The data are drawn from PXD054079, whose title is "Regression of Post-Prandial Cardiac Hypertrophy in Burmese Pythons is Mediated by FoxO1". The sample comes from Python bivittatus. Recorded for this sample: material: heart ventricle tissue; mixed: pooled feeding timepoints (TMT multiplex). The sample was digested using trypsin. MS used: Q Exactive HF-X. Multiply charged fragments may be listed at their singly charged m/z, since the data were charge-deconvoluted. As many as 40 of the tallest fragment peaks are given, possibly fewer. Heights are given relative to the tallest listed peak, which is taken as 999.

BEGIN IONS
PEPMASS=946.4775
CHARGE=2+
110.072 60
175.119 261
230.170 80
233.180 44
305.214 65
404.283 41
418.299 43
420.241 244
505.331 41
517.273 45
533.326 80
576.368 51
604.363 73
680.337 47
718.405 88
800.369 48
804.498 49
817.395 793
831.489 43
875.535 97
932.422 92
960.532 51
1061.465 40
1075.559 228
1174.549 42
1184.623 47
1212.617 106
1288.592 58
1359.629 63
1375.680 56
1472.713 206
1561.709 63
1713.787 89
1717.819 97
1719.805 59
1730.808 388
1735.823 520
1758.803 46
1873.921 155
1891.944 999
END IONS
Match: (tmtpro)-DLANLEDHYLNDR (near certain)
PTMs: a TMTpro tag on the N-terminus
Chemical formula: C75[13C]7H127N21[15N]2O28
Calculated monoisotopic mass: 1890.9396 Da
Bonds covered: 10 of 12
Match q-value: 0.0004
Organism: Python bivittatus
Observed mass: 1890.940 Da
Peaks accounted for:
175.119 → y1+
517.273 → y4+
680.337 → y5+
817.395 → y6+
932.422 → y7+
1061.465 → y8+
1174.549 → y9+
1288.592 → y10+
1359.629 → y11+
1472.713 → y12+
420.241 → b1+
533.326 → b2+
604.363 → b3+
718.405 → b4+
831.489 → b5+
960.532 → b6+
1075.559 → b7+
1212.617 → b8+
1375.680 → b9+
800.369 → y6-NH3+
505.331 → a2+
576.368 → a3+
1184.623 → a8+
1891.944 → precursor+
110.072 → imm H
305.214 → whole tag